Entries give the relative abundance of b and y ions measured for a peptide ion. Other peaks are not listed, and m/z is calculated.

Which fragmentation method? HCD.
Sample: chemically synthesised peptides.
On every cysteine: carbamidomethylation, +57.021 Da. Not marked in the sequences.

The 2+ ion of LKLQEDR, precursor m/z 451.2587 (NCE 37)
• 175.12 27 <y1>
• 242.19 8 <b2>
• 290.15 17 <y2>
• 355.27 5 <b3>
• 394.72 15 <y6(2+)>
• 419.19 8 <y3>
• 547.25 33 <y4>
• 660.33 100 <y5>
• 788.43 10 <y6>

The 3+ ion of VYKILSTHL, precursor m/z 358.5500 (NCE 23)
• 132.10 3 <y1>
• 263.14 3 <b2>
• 269.16 16 <y2>
• 370.21 7 <y3>
• 391.23 2 <b3>
• 406.26 36 <y7(2+)>
• 457.24 39 <y4>
• 487.79 100 <y8(2+)>
• 504.32 8 <b4>
• 570.32 36 <y5>
• 683.41 60 <y6>
• 811.50 3 <y7>

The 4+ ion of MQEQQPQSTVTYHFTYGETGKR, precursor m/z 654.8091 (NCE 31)
• 175.12 16 <y1>
• 260.11 47 <b2>
• 360.24 5 <y3>
• 389.15 18 <b3>
• 461.28 8 <y4>
• 517.21 23 <b4>
• 529.77 8 <y9(2+)>
• 598.30 22 <y10(2+)>
• 645.27 45 <b5>
• 647.35 15 <y6>
• 657.99 64 <y17(3+)>
• 679.83 12 <y11(2+)>
• 730.35 44 <y12(2+)>
• 742.32 7 <b6>
• 779.89 28 <y13(2+)>
• 810.41 15 <y7>
• 830.41 31 <y14(2+)>
• 873.93 100 <y15(2+)>
• 911.46 24 <y8>
• 937.96 13 <y16(2+)>
• 986.48 40 <y17(2+)>
• 1058.53 18 <y9>
• 1195.59 9 <y10>

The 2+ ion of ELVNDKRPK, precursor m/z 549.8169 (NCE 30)
• 243.13 54 <b2>
• 244.17 31 <y2>
• 400.27 21 <y3>
• 428.75 92 <y7(2+)>
• 476.76 49 <b8(2+)>
• 485.30 63 <y8(2+)>
• 528.36 62 <y4>
• 643.39 21 <y5>
• 757.43 100 <y6>
• 856.50 51 <y7>